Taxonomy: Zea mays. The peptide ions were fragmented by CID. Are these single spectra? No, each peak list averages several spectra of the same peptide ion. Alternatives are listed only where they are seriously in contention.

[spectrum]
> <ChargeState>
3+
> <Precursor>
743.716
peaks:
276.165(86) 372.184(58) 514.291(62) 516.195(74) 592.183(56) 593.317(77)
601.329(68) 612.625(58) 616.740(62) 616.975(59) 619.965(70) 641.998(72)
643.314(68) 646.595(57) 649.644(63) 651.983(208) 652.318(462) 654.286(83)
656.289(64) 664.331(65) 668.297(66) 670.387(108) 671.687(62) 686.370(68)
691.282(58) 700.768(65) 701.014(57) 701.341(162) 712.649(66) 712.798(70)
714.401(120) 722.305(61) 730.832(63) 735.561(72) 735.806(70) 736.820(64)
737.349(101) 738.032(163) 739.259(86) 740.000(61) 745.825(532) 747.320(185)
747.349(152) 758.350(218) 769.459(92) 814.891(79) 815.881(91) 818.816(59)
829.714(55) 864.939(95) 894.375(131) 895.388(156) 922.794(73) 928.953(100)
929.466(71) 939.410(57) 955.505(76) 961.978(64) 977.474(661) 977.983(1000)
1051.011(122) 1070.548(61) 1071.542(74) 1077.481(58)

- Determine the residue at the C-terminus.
  K (lysine).

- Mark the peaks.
  276.17: b2
514.29: y5
601.33: b5
651.98: y18^3
652.32: y18^3 iso1
656.29: int. PEVLGC[Carbamidomethyl]
670.39: y6
701.01: y19^3
714.40: b6
722.31: b13-NH3^2
730.83: b13^2
738.03: precursor-NH3^3
758.35: y14^2
769.46: y7
814.89: y15^2
928.95: y17^2
929.47: y17^2 iso1
955.51: y9
977.47: y18^2
977.98: y18^2 iso1
1051.01: y19^2
1070.55: y10
1071.54: y10 iso1

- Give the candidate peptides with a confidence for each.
  KFPEVLGC[Carbamidomethyl]DLDGEVRPNVGK 0.99